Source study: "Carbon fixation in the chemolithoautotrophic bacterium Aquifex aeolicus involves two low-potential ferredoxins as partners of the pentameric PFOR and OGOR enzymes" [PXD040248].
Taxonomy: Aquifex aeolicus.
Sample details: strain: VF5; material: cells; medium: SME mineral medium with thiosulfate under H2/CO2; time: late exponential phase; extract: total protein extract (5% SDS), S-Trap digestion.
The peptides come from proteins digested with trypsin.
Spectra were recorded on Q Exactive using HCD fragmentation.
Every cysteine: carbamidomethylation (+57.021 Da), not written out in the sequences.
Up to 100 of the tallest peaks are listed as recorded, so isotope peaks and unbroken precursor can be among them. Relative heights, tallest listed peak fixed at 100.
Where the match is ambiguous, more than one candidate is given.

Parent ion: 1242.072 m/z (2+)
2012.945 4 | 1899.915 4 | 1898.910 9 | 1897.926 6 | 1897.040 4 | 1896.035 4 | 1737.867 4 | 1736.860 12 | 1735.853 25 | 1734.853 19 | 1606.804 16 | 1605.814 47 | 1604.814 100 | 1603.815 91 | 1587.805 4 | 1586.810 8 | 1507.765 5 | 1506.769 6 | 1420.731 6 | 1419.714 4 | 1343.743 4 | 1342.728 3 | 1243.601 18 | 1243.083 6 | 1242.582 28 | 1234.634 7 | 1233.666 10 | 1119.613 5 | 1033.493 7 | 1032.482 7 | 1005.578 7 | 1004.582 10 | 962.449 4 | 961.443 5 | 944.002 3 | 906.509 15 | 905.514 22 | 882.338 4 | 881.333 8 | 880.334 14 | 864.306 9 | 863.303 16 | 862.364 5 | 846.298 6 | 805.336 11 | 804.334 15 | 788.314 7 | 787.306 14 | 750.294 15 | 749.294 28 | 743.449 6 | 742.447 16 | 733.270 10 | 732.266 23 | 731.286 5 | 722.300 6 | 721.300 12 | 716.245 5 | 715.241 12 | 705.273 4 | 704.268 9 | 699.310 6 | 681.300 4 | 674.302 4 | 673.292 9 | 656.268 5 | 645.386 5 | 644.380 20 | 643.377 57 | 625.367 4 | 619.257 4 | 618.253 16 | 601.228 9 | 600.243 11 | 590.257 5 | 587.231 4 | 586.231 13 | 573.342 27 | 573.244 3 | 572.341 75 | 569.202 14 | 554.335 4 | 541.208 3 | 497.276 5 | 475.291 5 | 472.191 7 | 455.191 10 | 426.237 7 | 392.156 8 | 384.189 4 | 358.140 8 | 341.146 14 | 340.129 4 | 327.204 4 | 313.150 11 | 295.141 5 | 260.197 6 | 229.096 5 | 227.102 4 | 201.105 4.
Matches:
#1 MPENNYMPSWNDVYVAPSQIK: almost certain, 99%
Explained intensity: 78%
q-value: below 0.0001
Protein: Transcription termination factor Rho (rho, O67031)
Location: 84-104
Protein's organism: Aquifex aeolicus
Measured neutral mass: 2482.129 Da
Residues whose order the peaks leave open: M1-P2, S18-Q19, I20-K21
Assignments:
201.11 a2
227.10 int PE
229.10 b2
260.20 y2
295.14 int PSQ-H2O
313.15 int PSQ
340.13 b3-H2O
341.15 int PEN
358.14 b3
384.19 int APSQ
392.16 int NNY
426.24 int PSQI
455.19 int PENN
472.19 b4
475.29 y4
554.34 y5-H2O
569.20 b5-NH3
572.34 y5
573.34 y5 M+1
586.23 b5
587.23 b5 M+1
600.24 int PSWND
618.25 int PENNY
619.26 int PENNY M+1
625.37 y6-H2O
643.38 y6
644.38 y6 M+1
645.39 y6 M+2
699.31 int PSWNDV
721.30 a6
722.30 a6 M+1
731.29 b6-H2O
732.27 b6-NH3
733.27 b6-NH3 M+1
742.45 y7
743.45 y7 M+1
749.29 b6
750.29 b6 M+1
863.30 b7-NH3
864.31 b7-NH3 M+1
880.33 b7
881.33 b7 M+1
882.34 b7 M+2
905.51 y8
906.51 y8 M+1
1004.58 y9
1005.58 y9 M+1
1119.61 y10
1233.67 y11
1419.71 y12
1506.77 y13
1507.77 y13 M+1
1586.81 y14-NH3
1587.81 y14-NH3 M+1
1603.82 y14
1604.81 y14 M+1
1605.81 y14 M+2
1606.80 y14 M+3
1734.85 y15
1735.85 y15 M+1
1736.86 y15 M+2
1737.87 y15 M+3
1897.93 y16